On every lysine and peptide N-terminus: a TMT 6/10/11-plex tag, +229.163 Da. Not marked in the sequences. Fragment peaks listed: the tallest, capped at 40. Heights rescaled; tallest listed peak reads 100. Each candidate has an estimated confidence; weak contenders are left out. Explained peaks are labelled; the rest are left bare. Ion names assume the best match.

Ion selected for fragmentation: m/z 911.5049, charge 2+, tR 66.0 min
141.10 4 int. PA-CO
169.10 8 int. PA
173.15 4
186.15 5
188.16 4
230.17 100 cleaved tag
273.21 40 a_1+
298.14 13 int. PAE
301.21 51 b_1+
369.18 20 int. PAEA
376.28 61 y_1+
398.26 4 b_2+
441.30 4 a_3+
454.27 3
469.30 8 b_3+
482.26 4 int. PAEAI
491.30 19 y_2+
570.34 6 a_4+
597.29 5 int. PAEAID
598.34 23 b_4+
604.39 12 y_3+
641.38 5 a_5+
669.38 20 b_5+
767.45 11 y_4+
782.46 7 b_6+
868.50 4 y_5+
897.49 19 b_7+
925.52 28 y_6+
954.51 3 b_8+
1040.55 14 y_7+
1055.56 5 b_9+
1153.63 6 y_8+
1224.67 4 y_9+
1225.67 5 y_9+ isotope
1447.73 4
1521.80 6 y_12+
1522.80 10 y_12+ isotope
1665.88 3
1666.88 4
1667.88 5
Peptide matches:
1) APAEAIDGTYIDK	99%
Modifications: only the fixed ones | Elemental formula: C76[13C]8H134N16[15N]2O26 | Calculated monoisotopic mass: 1820.9926 Da | Precursor mass error: +1.5 ppm | Intensity explained: 94% | Bonds covered: 12 of 12 | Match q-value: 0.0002 | Residues whose order the peaks leave open: none

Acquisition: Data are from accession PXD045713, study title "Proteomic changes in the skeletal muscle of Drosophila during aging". Source species: Drosophila melanogaster. Experimental condition: run type: fraction series; strain: w1118; material: thorax (skeletal muscle), male; mixed conditions: age 1 week and 8 weeks; fraction: 8. Enzyme used for proteolysis: trypsin. Data were collected with HCD fragmentation on Orbitrap Fusion.